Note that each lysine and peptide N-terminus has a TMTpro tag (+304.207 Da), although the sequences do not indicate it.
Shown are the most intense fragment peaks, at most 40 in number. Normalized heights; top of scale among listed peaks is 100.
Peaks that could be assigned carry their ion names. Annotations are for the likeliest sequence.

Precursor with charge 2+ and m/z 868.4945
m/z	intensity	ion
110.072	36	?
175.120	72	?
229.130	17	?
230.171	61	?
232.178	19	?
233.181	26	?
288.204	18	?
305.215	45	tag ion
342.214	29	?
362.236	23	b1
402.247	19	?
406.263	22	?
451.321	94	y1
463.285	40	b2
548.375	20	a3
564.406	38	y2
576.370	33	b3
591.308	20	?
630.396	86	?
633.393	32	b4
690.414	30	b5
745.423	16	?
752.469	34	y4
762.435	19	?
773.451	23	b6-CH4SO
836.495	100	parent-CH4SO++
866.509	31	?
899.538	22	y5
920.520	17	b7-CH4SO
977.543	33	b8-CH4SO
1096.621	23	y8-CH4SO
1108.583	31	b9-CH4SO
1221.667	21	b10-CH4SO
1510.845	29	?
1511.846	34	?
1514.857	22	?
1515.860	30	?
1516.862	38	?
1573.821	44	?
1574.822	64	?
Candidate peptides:
#1 GTLGGM(ox)FGMLK (99%)
Formula: C65[13C]14H132N14[15N]4O20S2
Theoretical neutral mass: 1734.9658 Da
Error: +5.0 ppm
Intensity explained: 47%
Backbone bonds with an ion: 9 of 10
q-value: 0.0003
Protein: Signal recognition particle receptor subunit alpha (Srpra, Q9DBG7)
Position in protein: 313-323
Protein's organism: Mus musculus
Precursor neutral mass: 1734.974 Da
Stretches of unproven order: G8-M9

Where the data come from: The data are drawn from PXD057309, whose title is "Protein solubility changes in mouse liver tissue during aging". Species of origin: Mus musculus. Protease for the digest: trypsin. Instrument: Orbitrap Exploris 480 (fragmentation by HCD).